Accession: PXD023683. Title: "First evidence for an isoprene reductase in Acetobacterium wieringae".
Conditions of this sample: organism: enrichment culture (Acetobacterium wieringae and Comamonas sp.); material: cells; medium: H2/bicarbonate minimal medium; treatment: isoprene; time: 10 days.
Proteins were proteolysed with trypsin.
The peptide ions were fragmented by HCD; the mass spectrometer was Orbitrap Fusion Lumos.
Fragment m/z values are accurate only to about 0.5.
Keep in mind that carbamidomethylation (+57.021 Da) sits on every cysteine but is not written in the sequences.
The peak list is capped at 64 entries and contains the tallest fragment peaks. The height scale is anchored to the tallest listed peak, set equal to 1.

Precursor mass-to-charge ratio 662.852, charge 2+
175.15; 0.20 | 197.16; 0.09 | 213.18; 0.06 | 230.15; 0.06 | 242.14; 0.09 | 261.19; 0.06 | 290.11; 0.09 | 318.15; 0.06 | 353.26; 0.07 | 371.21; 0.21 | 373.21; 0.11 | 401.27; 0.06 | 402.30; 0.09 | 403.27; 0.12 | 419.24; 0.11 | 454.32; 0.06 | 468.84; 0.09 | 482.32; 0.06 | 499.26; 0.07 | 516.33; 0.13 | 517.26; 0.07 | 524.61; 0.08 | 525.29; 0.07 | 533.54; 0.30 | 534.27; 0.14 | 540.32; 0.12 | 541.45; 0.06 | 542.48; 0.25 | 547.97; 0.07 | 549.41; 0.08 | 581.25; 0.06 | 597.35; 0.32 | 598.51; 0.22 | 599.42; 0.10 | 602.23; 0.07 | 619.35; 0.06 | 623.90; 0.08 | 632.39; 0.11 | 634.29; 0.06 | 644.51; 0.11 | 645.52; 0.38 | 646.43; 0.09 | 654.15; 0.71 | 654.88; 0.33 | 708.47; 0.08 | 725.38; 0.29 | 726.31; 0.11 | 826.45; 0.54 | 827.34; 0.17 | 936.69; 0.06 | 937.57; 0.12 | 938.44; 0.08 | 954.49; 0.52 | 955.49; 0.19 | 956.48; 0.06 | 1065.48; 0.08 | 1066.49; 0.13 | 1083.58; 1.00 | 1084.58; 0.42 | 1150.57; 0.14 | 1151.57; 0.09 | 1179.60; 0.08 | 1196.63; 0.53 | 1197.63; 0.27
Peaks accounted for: 175.15 is y1 | 290.11 is y2 | 403.27 is y3 | 540.32 is y4 | 597.35 is y5 | 725.38 is y6 | 826.45 is y7 | 954.49 is y8 | 1083.58 is y9 | 542.48 is y9(2+) | 1196.63 is y10 | 242.14 is b2 | 371.21 is b3 | 499.26 is b4 | 1150.57 is b10 | 708.47 is y6-17 | 937.57 is y8-17 | 468.84 is y8-18(2+) | 1065.48 is y9-18 | 1066.49 is y9-17 | 1179.60 is y10-17 | 353.26 is b3-18 | 482.32 is b4-17 | 654.15 is precursor-18(2+) | 726.31 is y6 M+1 | 827.34 is y7 M+1 | 938.44 is y8-17 M+1 | 955.49 is y8 M+1 | 1084.58 is y9 M+1 | 1151.57 is b10 M+1 | 1197.63 is y10 M+1
First choice: KLEQTQGHLDR 99%
Elemental formula: C55H93N19O19
Theoretical neutral mass: 1323.6895 Da
Bond coverage: 10 of 10
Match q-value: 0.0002
Neutral mass: 1323.689 Da